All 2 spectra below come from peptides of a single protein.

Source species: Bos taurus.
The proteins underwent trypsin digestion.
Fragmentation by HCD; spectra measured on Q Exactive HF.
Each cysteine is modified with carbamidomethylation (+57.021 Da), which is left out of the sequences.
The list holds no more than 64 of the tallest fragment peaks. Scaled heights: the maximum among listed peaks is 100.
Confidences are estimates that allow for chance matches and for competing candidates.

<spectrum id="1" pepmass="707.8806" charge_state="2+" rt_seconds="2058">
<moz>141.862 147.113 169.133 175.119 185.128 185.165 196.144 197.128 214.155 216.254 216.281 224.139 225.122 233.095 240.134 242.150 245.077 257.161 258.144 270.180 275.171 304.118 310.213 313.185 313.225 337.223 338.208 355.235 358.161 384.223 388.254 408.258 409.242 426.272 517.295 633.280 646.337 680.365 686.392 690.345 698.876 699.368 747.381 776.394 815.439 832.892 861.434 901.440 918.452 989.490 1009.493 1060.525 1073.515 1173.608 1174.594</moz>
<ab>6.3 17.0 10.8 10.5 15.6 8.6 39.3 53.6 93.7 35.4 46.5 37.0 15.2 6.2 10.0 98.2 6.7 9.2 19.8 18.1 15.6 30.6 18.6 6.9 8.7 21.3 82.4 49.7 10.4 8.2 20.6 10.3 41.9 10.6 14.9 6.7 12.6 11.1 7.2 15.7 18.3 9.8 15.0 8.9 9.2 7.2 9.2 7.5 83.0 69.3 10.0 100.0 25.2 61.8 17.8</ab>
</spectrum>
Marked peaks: y1 +K (147.113); y2 +Q (275.171); y3 +L (388.254); y4 +E (517.295); y5 +E (646.337); y6 +T (747.381); y7 +N (861.434); y8 +G (918.452); y9 +A (989.490); y10 +A (1060.525); y11 +I (1173.608); b2 +QL (242.150); b3 +I (355.235); b4 +A (426.272); y2-H2O (257.161); y2-NH3 (258.144); b2-H2O (224.139); b2-NH3 (225.122); b3-H2O (337.223); b3-NH3 (338.208); b4-H2O (408.258); b4-NH3 (409.242); b10-H2O (1009.493); a2 (214.155); parent-H2O++ (698.876); parent-NH3++ (699.368); int(IA) (185.128); int(IAAG) (313.185)
Match: QLIAAGNTEELQK - near certain

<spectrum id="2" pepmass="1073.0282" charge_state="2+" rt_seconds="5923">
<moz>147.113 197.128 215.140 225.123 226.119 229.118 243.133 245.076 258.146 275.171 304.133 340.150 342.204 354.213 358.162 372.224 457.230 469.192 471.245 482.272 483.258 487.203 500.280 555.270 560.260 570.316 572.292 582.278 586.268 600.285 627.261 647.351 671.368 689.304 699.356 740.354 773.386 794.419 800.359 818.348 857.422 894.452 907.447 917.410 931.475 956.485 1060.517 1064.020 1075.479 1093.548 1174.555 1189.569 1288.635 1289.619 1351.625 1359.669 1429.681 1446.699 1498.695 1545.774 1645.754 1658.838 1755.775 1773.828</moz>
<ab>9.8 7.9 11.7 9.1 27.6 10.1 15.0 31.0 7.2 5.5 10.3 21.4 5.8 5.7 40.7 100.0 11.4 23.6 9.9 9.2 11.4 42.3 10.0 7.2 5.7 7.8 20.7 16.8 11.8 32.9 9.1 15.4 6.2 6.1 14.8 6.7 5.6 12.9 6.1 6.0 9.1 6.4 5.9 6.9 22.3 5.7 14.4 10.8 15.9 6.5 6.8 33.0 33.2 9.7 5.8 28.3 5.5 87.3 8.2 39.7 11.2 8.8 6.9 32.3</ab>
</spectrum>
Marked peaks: y1 +K (147.113); y2 +Q (275.171); y3 +P (372.224); y4 +Q (500.280); y5 +F (647.351); y6 +F (794.419); y7 +H (931.475); y8 +E (1060.517); y9 +E (1189.569); y10 +V (1288.635); y11 +A (1359.669); y12 +S (1446.699); y13 +V (1545.774); y13++ (773.386); y14 +L (1658.838); y15++ +E (894.452); b2 +EL (243.133); b3 +D (358.162); b4 +E (487.203); b5 +L (600.285); b6 +V (699.356); b8 +SA (857.422); b9 +V (956.485); b12 +EEH (1351.625); b13 +F (1498.695); b14 +F (1645.754); b15 +Q (1773.828); y2-NH3 (258.146); y3-H2O (354.213); y4-H2O (482.272); y4-NH3 (483.258); y12-NH3 (1429.681); b2-H2O (225.123); b3-H2O (340.150); b4-H2O (469.192); b5-H2O (582.278); a2 (215.140); a5 (572.292); parent-H2O++ (1064.020); int(QP) (226.119); int(LD) (229.118); int(DE) (245.076); int(ELV) (342.204); int(DELV) (457.230); int(LDEL) (471.245); int(HFFQ) (560.260)
Match: ELDELVSAVEEHFFQPQK - near certain

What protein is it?
PGM2 protein (PGM2, A6QQ11).

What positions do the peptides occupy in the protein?
QLIAAGNTEELQK (52-64), ELDELVSAVEEHFFQPQK (602-619).

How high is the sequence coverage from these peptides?
5%, that is 31 of 627 residues.